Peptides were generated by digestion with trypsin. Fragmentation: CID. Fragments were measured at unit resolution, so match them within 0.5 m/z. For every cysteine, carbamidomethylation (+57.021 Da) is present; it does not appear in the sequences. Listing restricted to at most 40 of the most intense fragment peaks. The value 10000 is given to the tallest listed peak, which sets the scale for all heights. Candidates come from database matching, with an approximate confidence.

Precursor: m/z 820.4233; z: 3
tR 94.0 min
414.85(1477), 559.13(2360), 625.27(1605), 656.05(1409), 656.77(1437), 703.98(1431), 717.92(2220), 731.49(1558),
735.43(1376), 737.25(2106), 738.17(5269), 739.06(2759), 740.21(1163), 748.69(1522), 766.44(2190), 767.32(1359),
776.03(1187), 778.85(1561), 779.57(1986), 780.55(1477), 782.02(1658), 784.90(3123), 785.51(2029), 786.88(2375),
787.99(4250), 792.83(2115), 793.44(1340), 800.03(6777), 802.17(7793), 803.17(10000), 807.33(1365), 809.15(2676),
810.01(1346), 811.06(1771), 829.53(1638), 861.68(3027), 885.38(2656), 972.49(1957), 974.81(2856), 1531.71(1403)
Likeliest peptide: ADLLVLLSDVDGLYSGPPSEPSSK (prob. 0.90)
Chemical formula: C109H175N25O39
Backbone bonds with an ion: 7 of 23
Measured neutral mass: 2458.248 Da
Stretches of unproven order: A1-V5, S8-Y14, P18-K24
Fragment ions: y7+ (731.49), y8++ +P (414.85), y9+ +G (885.38), y10+ +S (972.49), y17++ (861.68), y19++ +LL (974.81), b6+ (625.27), b7+ +L (738.17), b15++ (787.99), b14-H2O++ (735.43), b15-H2O++ (778.85), b16-H2O++ or b8-H2O+ (807.33), b7+ M+1 (739.06)